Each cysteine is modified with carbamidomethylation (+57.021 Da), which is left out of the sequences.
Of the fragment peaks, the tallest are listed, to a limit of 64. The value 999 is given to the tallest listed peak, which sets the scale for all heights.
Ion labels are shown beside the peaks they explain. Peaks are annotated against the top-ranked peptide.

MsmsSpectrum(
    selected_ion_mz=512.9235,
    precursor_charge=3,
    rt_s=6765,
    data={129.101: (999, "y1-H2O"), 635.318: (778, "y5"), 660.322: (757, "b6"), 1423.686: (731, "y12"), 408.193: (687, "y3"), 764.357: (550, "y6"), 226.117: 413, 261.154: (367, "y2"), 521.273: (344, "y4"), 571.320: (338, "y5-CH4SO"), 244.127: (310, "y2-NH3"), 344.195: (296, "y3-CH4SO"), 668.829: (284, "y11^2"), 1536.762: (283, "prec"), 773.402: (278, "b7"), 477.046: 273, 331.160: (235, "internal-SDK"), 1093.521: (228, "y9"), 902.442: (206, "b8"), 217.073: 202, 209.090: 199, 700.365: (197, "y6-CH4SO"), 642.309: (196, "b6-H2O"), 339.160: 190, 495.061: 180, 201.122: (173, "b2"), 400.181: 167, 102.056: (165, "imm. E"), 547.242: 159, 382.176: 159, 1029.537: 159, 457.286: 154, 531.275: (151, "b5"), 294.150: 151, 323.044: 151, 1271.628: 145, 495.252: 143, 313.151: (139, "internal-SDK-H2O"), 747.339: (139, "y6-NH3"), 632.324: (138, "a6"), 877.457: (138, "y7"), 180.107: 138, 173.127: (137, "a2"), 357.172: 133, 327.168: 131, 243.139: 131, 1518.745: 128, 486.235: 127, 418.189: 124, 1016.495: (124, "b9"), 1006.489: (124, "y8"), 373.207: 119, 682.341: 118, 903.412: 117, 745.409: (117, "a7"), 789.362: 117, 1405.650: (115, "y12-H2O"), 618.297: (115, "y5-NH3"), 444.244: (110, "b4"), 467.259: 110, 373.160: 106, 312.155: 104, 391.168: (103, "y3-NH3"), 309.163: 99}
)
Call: LSDKSELENLM(ox)NK (confidence 0.99)
Calculated monoisotopic mass: 1535.7501 Da | Intensity explained: 68% | Measured neutral mass: 1535.749 Da | Stretches of unproven order: D3-K4, N12-K13

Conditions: Recorded for this sample: organism: Physcomitrella patens. Digestion was done with trypsin. Mass spectrometer used: TripleTOF 5600.